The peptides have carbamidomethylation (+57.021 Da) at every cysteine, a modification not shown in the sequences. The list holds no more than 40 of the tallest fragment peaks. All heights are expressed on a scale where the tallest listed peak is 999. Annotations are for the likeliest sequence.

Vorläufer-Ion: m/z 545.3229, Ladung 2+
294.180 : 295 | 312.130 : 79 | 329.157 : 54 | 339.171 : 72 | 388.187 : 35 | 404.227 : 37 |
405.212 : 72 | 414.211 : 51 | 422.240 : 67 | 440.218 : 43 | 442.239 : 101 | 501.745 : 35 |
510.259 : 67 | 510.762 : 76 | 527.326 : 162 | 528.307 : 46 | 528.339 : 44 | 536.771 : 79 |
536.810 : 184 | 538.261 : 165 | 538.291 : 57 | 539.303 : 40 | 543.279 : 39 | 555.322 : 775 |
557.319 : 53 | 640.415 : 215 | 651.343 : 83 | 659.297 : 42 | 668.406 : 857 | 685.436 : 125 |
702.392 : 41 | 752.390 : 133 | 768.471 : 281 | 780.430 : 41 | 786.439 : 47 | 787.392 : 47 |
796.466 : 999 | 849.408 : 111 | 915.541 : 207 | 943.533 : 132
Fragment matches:
  294.180 y2
  312.130 b3-NH3
  329.157 b3
  404.227 y3-H2O
  405.212 y3-NH3
  422.240 y3
  442.239 b4
  527.326 a5
  536.810 parent-NH3 2+
  538.291 b5-NH3
  555.322 b5
  640.415 a6
  668.406 b6
  768.471 a7
  796.466 b7
  915.541 a8
  943.533 b8
Potential peptides:
#1 GRDLLLQFK 0.99
Modifications: none
Formula: C50H84N14O13
Monoisotopic mass: 1088.6342 Da
Precursor error: -2.7 ppm
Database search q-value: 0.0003
Observed mass: 1088.631 Da
Stretches of unproven order: G1-D3

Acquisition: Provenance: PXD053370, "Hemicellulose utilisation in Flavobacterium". Species sampled: Flavobacterium sp. F52. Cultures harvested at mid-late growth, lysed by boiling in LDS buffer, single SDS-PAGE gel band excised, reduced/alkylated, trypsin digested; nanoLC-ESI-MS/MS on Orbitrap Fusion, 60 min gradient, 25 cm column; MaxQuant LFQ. Proteins were proteolysed with trypsin. The instrument used was Orbitrap Fusion.